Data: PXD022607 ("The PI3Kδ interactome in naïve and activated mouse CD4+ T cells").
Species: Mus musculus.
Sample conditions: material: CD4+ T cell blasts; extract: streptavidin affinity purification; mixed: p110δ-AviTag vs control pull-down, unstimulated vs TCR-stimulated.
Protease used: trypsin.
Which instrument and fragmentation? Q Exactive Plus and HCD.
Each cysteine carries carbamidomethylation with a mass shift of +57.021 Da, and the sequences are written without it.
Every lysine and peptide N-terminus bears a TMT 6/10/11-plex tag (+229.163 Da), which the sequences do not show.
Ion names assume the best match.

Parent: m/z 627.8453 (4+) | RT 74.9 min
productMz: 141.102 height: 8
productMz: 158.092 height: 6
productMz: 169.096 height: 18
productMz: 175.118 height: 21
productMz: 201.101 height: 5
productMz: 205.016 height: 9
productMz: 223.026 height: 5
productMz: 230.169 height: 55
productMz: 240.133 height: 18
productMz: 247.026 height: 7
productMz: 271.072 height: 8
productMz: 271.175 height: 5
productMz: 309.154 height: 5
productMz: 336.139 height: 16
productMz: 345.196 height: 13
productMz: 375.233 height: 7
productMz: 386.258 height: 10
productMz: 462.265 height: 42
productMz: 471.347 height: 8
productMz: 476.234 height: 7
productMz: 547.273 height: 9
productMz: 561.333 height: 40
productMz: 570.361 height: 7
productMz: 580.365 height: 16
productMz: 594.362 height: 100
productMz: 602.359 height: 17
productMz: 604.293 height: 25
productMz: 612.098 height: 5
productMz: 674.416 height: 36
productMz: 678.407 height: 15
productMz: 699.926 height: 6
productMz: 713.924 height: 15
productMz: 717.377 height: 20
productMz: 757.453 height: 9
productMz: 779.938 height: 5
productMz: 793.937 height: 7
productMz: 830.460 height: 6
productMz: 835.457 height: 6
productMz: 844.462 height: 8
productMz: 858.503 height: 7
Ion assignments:
| m/z | ion |
|---|---|
| 594.362 | b7^2+ |
| 230.169 | tag ion |
| 462.265 | y4 |
| 561.333 | y5 |
| 674.416 | y6 |
| 604.293 | b4 |
| 175.118 | y1 |
| 717.377 | b5 |
| 169.096 | internal PA |
| 240.133 | internal PAA |
| 678.407 | b9^2+ |
| 713.924 | b10^2+ |
| 345.196 | b1 |
| 547.273 | b3 |
| 757.453 | y7-CH4SO |
| 844.462 | b12^2+ |
| 141.102 | internal PA-CO |
| 471.347 | internal LK |
| 375.233 | y3 |
| 858.503 | y8-CH4SO |
| 793.937 | b11^2+ |
| 476.234 | b2 |
| 835.457 | b12-H2O^2+ |
| 158.092 | y1-NH3 |
| 830.460 | b6 |
| 271.175 | y2-NH3 |
Call: DMAGLLKPAACTM[Oxidation]LVSSLR [99%]
Modified residues: oxidation on M13; Intensity explained: 81%; Bonds covered: 16 of 18; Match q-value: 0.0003